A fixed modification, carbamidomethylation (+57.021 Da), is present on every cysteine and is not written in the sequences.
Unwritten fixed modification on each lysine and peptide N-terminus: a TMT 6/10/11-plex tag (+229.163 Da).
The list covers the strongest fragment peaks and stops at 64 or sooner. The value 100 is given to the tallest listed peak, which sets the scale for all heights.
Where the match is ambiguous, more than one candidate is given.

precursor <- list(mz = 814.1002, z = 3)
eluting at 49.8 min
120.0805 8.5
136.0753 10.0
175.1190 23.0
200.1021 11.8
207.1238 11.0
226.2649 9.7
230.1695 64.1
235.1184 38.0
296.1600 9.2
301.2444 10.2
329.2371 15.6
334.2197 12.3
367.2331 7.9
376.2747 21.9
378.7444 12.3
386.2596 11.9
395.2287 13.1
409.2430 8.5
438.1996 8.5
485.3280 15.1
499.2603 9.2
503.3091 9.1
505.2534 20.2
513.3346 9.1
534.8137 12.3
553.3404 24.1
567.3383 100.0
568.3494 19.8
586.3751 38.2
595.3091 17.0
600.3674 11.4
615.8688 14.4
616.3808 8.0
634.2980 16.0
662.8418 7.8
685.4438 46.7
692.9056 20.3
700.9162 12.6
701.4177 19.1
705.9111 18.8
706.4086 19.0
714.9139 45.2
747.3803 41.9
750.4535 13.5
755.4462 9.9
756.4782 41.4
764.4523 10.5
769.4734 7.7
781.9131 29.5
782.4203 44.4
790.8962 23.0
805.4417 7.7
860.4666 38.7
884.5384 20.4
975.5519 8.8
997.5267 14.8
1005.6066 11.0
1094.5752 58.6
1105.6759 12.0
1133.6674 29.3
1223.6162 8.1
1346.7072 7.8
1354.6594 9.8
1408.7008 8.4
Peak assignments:
y1	175.1190
y4	505.2534
y5	634.2980
y6	747.3803
y7	860.4666
y8	997.5267
y8++	499.2603
y9	1094.5752
y10	1223.6162
y11	1354.6594
b1	329.2371
b2	386.2596
b3	485.3280
b4	586.3751
b5	685.4438
b6	756.4782
b7	884.5384
b11	1346.7072
b13-H2O++	781.9131
a1	301.2444
internal-AQ	200.1021
internal-PH-CO	207.1238
internal-PH	235.1184
whole tag	230.1695
b13-H2O++ isotope	782.4203
Rank 1: VGVTVAQTTMEPHLLEACVR - firm, 99%
Chemical formula: C102[13C]4H179N28[15N]O32S2
Calculated mass: 2439.2817 Da
Matched intensity: 51%
Species: Homo sapiens
Observed mass: 2439.279 Da
Order taken from the database: A17-V19

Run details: The material is from Homo sapiens. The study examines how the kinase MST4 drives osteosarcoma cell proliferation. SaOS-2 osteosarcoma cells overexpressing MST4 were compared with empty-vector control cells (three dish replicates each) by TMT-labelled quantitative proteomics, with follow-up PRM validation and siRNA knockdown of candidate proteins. The protease used was trypsin. Spectra were acquired by HCD fragmentation; the instrument was Orbitrap Fusion.